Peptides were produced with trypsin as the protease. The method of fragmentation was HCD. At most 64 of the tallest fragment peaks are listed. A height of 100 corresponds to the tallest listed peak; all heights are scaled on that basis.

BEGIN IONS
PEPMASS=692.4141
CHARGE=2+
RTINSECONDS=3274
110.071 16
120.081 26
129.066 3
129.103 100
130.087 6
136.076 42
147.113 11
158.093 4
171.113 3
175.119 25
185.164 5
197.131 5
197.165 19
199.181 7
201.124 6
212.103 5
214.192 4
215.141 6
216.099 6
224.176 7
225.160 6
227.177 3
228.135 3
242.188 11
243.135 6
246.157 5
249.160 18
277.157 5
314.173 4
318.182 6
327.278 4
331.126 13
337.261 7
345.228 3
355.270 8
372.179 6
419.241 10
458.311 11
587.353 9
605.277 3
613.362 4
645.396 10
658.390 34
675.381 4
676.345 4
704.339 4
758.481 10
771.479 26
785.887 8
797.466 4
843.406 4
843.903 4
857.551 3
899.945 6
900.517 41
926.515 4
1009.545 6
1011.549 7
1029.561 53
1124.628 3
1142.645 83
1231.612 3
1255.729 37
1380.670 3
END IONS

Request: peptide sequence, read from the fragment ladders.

The precursor, m/z 692.4141 with charge state 2+, has neutral mass 1382.814 Da.

y-ion ladder, read starting at the C-terminus, from H2O plus a proton (19.018):
y1 175.119: +156.101 = R
y2 246.157: +71.038 = A
y3 345.228: +99.071 = V
y4 458.311: +113.083 = L/I
y5 587.353: +129.042 = E
y6 658.390: +71.037 = A
y7 771.479: +113.089 = L/I
y8 900.517: +129.038 = E
y9 1029.561: +129.044 = E
y10 1142.645: +113.084 = L/I
y11 1255.729: +113.084 = L/I
Step from the final y ion to the whole peptide (MH+): 128.09 = K

We read the b series from the N-terminus, starting from a proton (1.007):
b2 242.188: +241.181 = tentatively K + L/I, order unknown
b3 355.270: +113.082 = L/I
b5 613.362: +258.092 = possibly E + E
b 926.515: +313.153 = an open gap

Peptide: KLLEEIAEIVAR | calculated mass: 1382.813 Da. The mass differences alone cannot distinguish L from I.

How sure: very high
Annotation: 1142.645 (y10), 1029.561 (y9), 900.517 (y8), 1255.729 (y11), 658.390 (y6), 771.479 (y7), 175.119 (y1), 458.311 (y4), 242.188 (b2), 587.353 (y5), 355.270 (b3), 199.181 (internal LL-CO), 337.261 (b3-H2O), 224.176 (b2-H2O), 1011.549 (y9-H2O), 372.179 (internal LEE), 225.160 (b2-NH3), 243.135 (internal LE), 215.141 (internal LE-CO), 246.157 (y2), 613.362 (b5), 158.093 (y1-NH3), 314.173 (internal EIA), 926.515 (b8), 327.278 (a3), 214.192 (a2), 345.228 (y3), 227.177 (internal LL), 1124.628 (y10-H2O), 171.113 (internal VA)